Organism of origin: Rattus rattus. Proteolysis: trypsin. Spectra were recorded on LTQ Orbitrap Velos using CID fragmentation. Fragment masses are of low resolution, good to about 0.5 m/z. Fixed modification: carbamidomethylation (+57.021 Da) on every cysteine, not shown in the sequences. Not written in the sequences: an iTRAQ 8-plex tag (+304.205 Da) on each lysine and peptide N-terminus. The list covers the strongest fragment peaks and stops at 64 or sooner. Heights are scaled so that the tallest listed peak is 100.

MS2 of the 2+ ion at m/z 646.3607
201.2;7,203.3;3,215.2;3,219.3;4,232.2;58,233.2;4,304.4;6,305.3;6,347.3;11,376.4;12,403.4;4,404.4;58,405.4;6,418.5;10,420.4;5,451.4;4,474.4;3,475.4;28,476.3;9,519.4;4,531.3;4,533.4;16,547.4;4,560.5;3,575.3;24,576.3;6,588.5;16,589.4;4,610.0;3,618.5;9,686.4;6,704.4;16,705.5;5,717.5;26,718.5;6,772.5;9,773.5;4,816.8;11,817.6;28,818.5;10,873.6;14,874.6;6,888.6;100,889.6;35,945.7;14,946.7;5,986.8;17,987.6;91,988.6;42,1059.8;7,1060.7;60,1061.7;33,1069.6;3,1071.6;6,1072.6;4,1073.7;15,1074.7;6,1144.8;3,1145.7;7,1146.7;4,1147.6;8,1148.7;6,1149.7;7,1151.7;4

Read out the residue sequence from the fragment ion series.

For the precursor at m/z 646.3607 in charge state 2+, the neutral mass is 1290.707 Da.

Start at 19.018 (water plus a proton) and follow the y series from the C-terminus:
y2 232.2: +213.2 = a gap that could be G + R, or N + V
y3 347.3: +115.1 = D
y4 476.3: +129.0 = E
y5 575.3: +99.0 = V
y6 704.4: +129.1 = E
y7 817.6: +113.2 = L/I
y8 888.6: +71.0 = A
Remaining mass between the last y ion and MH+: 403.1 = V with the terminal +304.21

b ladder from the N-terminus, baseline proton = 1.007:
b1 404.4: +403.4 = V with the terminal +304.21
b2 475.4: +71.0 = A
b3 588.5: +113.1 = L/I
b4 717.5: +129.0 = E
b6 945.7: +228.2 = a gap that could be D + L/I, or E + V, or M + P, or N + N
b7 1060.7: +115.0 = D
What remains between the final b ion and the whole peptide (MH+, less water)? 213.0 = a gap that could be G + R, or N + V

So far the sequence reads VALEVED<gap 213.2>, with masses in place of the unread parts. Each L may be isoleucine.

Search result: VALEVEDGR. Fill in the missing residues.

GR weighs 213.123, for the gap of 213.2.
The whole peptide comes to 1290.709 Da, against 1290.707 measured.

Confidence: 0.99
Peak labels: {"888.6": "y8", "1060.7": "b7", "404.4": "b1", "232.2": "y2", "889.6": "y8 13C", "1061.7": "b7 13C", "475.4": "b2", "817.6": "y7", "717.5": "b4", "575.3": "y5", "704.4": "y6", "588.5": "b3", "945.7": "b6", "376.4": "a1", "347.3": "y3", "818.5": "y7 13C", "476.3": "y4", "576.3": "y5 13C", "405.4": "b1 13C", "718.5": "b4 13C", "686.4": "y6-H2O", "705.5": "y6 13C", "946.7": "b6 13C", "589.4": "b3 13C", "215.2": "y2-NH3", "560.5": "a3"}